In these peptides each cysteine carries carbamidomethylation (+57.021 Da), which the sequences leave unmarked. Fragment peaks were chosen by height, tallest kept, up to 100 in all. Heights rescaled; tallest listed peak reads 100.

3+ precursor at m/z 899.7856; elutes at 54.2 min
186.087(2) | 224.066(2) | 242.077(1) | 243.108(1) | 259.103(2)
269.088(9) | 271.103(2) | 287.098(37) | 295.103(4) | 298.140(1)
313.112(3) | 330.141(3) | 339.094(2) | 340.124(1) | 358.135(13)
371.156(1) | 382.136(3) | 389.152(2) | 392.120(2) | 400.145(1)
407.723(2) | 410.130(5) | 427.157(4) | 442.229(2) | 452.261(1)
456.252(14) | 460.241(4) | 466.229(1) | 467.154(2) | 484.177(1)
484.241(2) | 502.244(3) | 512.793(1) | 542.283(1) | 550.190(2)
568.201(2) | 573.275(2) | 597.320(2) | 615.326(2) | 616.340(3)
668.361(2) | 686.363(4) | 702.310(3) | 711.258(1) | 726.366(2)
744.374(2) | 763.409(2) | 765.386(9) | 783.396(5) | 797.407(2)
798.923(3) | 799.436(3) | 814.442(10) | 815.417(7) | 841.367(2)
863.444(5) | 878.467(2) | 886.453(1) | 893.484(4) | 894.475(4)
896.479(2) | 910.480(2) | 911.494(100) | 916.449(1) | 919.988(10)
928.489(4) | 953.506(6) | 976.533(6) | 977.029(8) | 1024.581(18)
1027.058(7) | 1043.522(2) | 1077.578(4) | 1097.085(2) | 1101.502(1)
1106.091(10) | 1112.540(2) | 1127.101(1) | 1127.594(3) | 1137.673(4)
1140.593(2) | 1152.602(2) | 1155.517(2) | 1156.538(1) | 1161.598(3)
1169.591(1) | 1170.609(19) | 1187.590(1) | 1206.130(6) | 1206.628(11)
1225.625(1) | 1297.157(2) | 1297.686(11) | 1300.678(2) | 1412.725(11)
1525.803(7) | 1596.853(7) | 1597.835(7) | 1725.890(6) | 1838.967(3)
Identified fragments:
y4: 460.241
y5 +R: 616.340
y7 +PT: 814.442
y7++: 407.723
y8 +P: 911.494
y8++: 456.252
y9 +L: 1024.581
y9++: 512.793
y10 +I: 1137.673
y11 +C: 1297.686
y12 +D: 1412.725
y13 +L: 1525.803
y13++: 763.409
y14 +A: 1596.853
y14++: 798.923
y15 +E: 1725.890
y15++: 863.444
y16 +L: 1838.967
y16++: 919.988
y17++ +L: 976.533
y18++ +T: 1027.058
y19++ +T: 1077.578
y20++ +G: 1106.091
b4: 400.145
b11: 1101.502
y4-H2O: 442.229
y7-NH3: 797.407
y8-H2O: 893.484
y8-NH3: 894.475
y20-H2O++: 1097.085
y21-H2O++: 1140.593
b4-H2O: 382.136
b9-H2O: 841.367
b12-NH3: 1155.517
internal-NA: 186.087
internal-GNA: 243.108
internal-GNAS: 330.141
internal-LDC: 389.152
internal-PPTR: 452.261
y17++ iso1: 977.029
Sequences that fit:
1. [Acetyl]-DGNASGTTLLEALDCILPPTRPTDK	very strong
Chemical formula: C114H189N31O42S; Monoisotopic mass: 2696.3327 Da; Precursor error: +0.8 ppm; Intensity explained: 55%; Backbone bonds with an ion: 17 of 24; Precursor neutral mass: 2696.335 Da

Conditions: The sample was obtained from Homo sapiens. Cells lysed in 8 M urea, 50 mM NH4HCO3 and 5 mM IAA; sequential Lys-C/trypsin in-solution digestion; C18 Sep-Pak cleanup; 24 fractions; LC-MS/MS on Q Exactive; Mascot search against Swiss-Prot. Conditions of this sample: run type: fraction series; strain: Hep3B; material: cells; health: hepatocellular carcinoma; method: Q Exactive, data-dependent LC-MS/MS; fraction: fraction 15. Fragmented using HCD.